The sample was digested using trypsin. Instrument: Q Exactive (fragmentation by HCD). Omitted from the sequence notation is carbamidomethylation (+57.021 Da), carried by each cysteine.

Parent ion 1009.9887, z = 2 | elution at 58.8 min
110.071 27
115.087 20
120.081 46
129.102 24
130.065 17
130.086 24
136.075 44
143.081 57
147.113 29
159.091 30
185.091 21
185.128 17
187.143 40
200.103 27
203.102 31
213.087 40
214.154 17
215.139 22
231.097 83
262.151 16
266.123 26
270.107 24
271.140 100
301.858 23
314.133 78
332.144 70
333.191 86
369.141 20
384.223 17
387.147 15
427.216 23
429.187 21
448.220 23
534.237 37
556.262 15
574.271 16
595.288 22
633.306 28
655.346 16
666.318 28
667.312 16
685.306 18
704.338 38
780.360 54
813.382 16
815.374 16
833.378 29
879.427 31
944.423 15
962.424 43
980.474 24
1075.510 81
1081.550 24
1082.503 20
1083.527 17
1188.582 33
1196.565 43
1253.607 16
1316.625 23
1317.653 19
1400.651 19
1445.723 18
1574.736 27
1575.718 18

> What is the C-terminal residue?
K = lysine.

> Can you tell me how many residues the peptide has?
Peptide length = 17 residues.

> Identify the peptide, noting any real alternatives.
TETIEEQILEEAVEEEK
Assignment confidence: 99%

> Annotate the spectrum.
b2 231.097, y9 1075.510, b3-18 314.133, b3 332.144, y8 962.424, int(TI-28) 187.143, b2-18 213.087, y6 704.338, y4 534.237, y10 1188.582, a2 203.102, y7 833.378, y1 147.113, y5 633.306, y13 1574.736, y1-17 130.086, y1-18 129.102, b4-18 427.216, int(TI) 215.139, int(EEQ-18) 369.141, b6-18 685.306, y7-18 815.374, b5 574.271, b5-18 556.262, int(EEQ) 387.147, y8-18 944.423

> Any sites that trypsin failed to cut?
No site was missed.